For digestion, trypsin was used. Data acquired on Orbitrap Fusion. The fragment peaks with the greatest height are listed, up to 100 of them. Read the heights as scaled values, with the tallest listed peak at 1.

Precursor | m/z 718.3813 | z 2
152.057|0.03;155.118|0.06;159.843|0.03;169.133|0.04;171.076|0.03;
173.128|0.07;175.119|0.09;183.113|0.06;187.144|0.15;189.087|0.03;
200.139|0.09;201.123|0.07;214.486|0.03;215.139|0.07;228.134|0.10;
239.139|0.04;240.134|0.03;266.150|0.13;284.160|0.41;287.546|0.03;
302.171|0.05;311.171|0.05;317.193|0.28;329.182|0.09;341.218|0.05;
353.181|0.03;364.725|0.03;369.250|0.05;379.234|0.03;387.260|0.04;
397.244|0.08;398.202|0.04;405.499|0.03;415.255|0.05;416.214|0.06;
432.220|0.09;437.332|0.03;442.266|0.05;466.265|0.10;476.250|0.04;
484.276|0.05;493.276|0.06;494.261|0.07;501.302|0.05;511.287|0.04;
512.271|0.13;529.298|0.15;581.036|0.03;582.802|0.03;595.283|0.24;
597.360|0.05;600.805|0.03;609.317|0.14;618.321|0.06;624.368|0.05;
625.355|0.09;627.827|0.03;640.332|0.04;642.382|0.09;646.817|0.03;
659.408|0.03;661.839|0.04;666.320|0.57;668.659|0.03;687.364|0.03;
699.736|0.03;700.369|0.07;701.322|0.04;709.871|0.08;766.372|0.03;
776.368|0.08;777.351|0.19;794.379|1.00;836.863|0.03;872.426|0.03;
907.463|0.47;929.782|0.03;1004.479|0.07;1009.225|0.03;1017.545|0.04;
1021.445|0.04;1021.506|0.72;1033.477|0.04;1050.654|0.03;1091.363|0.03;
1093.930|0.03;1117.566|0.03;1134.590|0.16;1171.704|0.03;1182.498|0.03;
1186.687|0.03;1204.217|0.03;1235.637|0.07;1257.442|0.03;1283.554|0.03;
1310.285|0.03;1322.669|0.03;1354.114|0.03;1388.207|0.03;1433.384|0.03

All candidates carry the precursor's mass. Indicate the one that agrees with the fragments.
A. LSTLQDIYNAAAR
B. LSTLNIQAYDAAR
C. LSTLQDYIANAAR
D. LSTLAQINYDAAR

Result: B, LSTLNIQAYDAAR.

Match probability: 0.99
Assignments: 175.12 y1; 317.19 y3; 432.22 y4; 595.28 y5; 666.32 y6; 794.38 y7; 907.46 y8; 1021.51 y9; 1134.59 y10; 1235.64 y11; 618.32 y11++; 1322.67 y12; 661.84 y12++; 201.12 b2; 302.17 b3; 415.26 b4; 529.30 b5; 642.38 b6; 776.37 y7-H2O; 777.35 y7-NH3; 1004.48 y9-NH3; 1117.57 y10-NH3; 609.32 y11-H2O++; 183.11 b2-H2O; 284.16 b3-H2O; 397.24 b4-H2O; 511.29 b5-H2O; 512.27 b5-NH3; 624.37 b6-H2O; 625.36 b6-NH3; 173.13 a2; 387.26 a4; 501.30 a5; 709.87 prec-NH3++; 171.08 internal ST-H2O; 187.14 internal TL-CO; 189.09 internal ST; 200.14 internal LN-CO; 215.14 internal TL; 228.13 internal LN; 311.17 internal TLN-H2O; 329.18 internal TLN; 341.22 internal LNI; 416.21 internal STLN; 442.27 internal TLNI; 476.25 internal IQAY